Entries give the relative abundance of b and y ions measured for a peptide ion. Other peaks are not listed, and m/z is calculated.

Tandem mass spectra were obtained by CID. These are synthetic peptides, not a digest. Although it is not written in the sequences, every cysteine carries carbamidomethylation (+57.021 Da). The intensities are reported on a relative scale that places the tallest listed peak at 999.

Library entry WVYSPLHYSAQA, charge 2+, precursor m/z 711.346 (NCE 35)
• 666.822 — 999 b11^2
• 886.442 — 689 y8
• 1204.579 — 230 b10
• 536.250 — 200 b4
• 1133.542 — 110 b9
• 602.793 — 80 b10^2
• 676.305 — 80 y6
• 618.306 — 50 y11^2
• 883.446 — 50 b7
• 289.151 — 40 y3
• 539.246 — 40 y5
• 1046.509 — 40 b8
• 443.725 — 30 y8^2
• 218.114 — 20 y2
• 567.274 — 20 b9^2
• 633.303 — 20 b5
• 746.387 — 20 b6
• 789.389 — 20 y7
• 523.758 — 10 b8^2

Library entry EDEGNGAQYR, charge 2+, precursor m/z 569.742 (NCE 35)
• 537.278 — 999 y4
• 594.299 — 866 y5
• 466.241 — 799 y3
• 338.182 — 766 y2
• 765.364 — 400 y7
• 545.184 — 233 b5
• 708.342 — 200 y6
• 894.406 — 200 y8
• 447.707 — 166 y8^2
• 175.119 — 133 y1
• 374.119 — 100 b3
• 505.220 — 100 y9^2
• 602.205 — 67 b6
• 673.242 — 67 b7
• 964.364 — 67 b9
• 245.077 — 33 b2
• 801.301 — 33 b8
• 1009.433 — 33 y9

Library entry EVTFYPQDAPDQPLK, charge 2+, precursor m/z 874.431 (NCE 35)
• 1108.563 — 999 y10
• 697.388 — 190 y6
• 1271.627 — 190 y11
• 640.298 — 150 b5
• 768.425 — 90 y7
• 760.375 — 80 y13^2
• 554.785 — 70 y10^2
• 636.317 — 70 y11^2
• 1051.473 — 70 b9
• 357.250 — 50 y3
• 1391.611 — 50 b12
• 477.234 — 30 b4
• 709.851 — 30 y12^2
• 883.452 — 30 y8
• 980.436 — 30 b8
• 1418.695 — 30 y12
• 485.308 — 20 y4
• 865.409 — 20 b7
• 1011.511 — 20 y9
• 1263.553 — 20 b11
• 330.166 — 10 b3

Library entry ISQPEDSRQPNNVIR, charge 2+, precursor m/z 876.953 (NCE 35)
• 542.305 — 999 y9^2
• 712.410 — 480 y6
• 840.469 — 250 y7
• 501.314 — 230 y4
• 1083.602 — 160 y9
• 1578.787 — 150 b14
• 599.818 — 130 y10^2
• 1041.496 — 100 b9
• 670.304 — 90 b6
• 913.437 — 80 b8
• 387.271 — 60 y3
• 820.411 — 60 y14^2
• 288.203 — 40 y2
• 733.355 — 40 b13^2
• 996.570 — 40 y8
• 426.235 — 30 b4
• 555.277 — 30 b5
• 776.895 — 30 y13^2
• 1465.703 — 30 b13
• 615.357 — 20 y5
• 1252.592 — 20 b11
• 1366.635 — 20 b12
• 1424.724 — 20 y12

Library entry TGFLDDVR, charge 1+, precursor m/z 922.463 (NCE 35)
• 274.187 — 999 y2
• 389.214 — 619 y3
• 764.394 — 210 y6
• 534.256 — 190 b5
• 821.415 — 110 y7
• 649.283 — 90 b6
• 748.351 — 90 b7
• 504.241 — 70 y4
• 617.325 — 60 y5
• 306.145 — 50 b3

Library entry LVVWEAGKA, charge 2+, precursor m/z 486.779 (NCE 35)
• 760.399 — 999 y7
• 442.255 — 430 b8^2
• 213.160 — 340 b2
• 661.330 — 330 y6
• 380.703 — 170 y7^2
• 627.350 — 140 b5
• 312.228 — 110 b3
• 475.251 — 100 y5
• 698.387 — 90 b6
• 755.409 — 70 b7
• 346.208 — 60 y4
• 883.504 — 60 b8
• 498.307 — 50 b4
• 275.171 — 40 y3
• 430.237 — 40 y8^2
• 859.467 — 30 y8
• 218.150 — 20 y2

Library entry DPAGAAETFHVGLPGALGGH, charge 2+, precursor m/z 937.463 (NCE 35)
• 879.950 — 999 y19^2
• 608.315 — 450 y7
• 1266.611 — 330 b13
• 778.421 — 220 y9
• 1096.506 — 200 b11
• 795.905 — 170 y17^2
• 831.418 — 130 b18^2
• 877.489 — 130 y10
• 1014.548 — 130 y11
• 1262.664 — 100 y13
• 997.437 — 90 b10
• 860.378 — 70 b9
• 1161.616 — 70 y12
• 1153.527 — 60 b12
• 713.310 — 50 b8
• 721.399 — 50 y8
• 731.875 — 50 y15^2
• 1391.707 — 50 y14
• 1604.807 — 50 b17
• 612.262 — 40 b7
• 802.907 — 40 b17^2
• 1462.744 — 40 y15
• 1718.850 — 40 b19
• 383.204 — 30 y4
• 483.220 — 30 b6
• 511.262 — 30 y6
• 767.394 — 30 y16^2
• 859.928 — 30 b19^2
• 412.183 — 20 b5
• 696.357 — 20 y14^2
• 746.365 — 20 b16^2
• 1491.723 — 20 b16
• 270.120 — 10 y3
• 454.241 — 10 y5
• 581.312 — 10 y12^2
• 710.846 — 10 b15^2
• 1363.664 — 10 b14
• 1661.839 — 10 y18

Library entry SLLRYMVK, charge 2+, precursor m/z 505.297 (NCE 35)
• 863.481 — 999 b7
• 764.412 — 450 b6
• 809.470 — 200 y6
• 405.239 — 100 y6^2
• 246.181 — 80 y2
• 470.309 — 70 b4
• 147.113 — 60 y1
• 696.386 — 60 y5
• 201.123 — 50 b2
• 461.781 — 50 y7^2
• 382.710 — 40 b6^2
• 540.285 — 40 y4
• 633.372 — 40 b5
• 377.222 — 20 y3
• 432.244 — 10 b7^2

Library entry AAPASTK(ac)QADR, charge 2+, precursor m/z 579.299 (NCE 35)
• 508.262 — 999 y9^2
• 847.427 — 40 y7
• 499.251 — 30 b6
• 760.395 — 30 y6
• 489.242 — 20 y4
• 659.347 — 20 y5
• 669.357 — 20 b7
• 868.452 — 20 b9
• 1015.517 — 20 y9
• 290.146 — 10 y2
• 311.171 — 10 b4
• 361.183 — 10 y3
• 398.203 — 10 b5
• 797.415 — 10 b8

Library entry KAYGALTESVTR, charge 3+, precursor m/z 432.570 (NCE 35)
• 462.267 — 999 y4
• 417.721 — 759 b8^2
• 353.200 — 719 b7^2
• 346.682 — 639 y6^2
• 604.345 — 559 b6
• 591.310 — 480 y5
• 276.167 — 440 y2
• 375.235 — 400 y3
• 510.772 — 360 b10^2
• 461.237 — 320 b9^2
• 491.261 — 320 b5
• 584.304 — 320 y11^2
• 175.119 — 160 y1
• 302.676 — 160 b6^2
• 403.224 — 160 y7^2
• 692.357 — 160 y6
• 705.393 — 160 b7
• 231.637 — 120 y4^2
• 296.158 — 120 y5^2
• 561.295 — 80 b11^2
• 834.436 — 80 b8
• 363.203 — 40 b3
• 420.224 — 40 b4

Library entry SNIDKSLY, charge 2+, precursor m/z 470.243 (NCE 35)
• 758.404 — 999 b7
• 625.319 — 829 y5
• 738.403 — 749 y6
• 182.081 — 649 y1
• 202.082 — 629 b2
• 315.166 — 210 b3
• 295.165 — 100 y2
• 369.705 — 80 y6^2
• 510.292 — 80 y4
• 645.320 — 70 b6
• 430.193 — 50 b4
• 426.727 — 40 y7^2
• 379.706 — 30 b7^2
• 382.197 — 30 y3
• 558.288 — 30 b5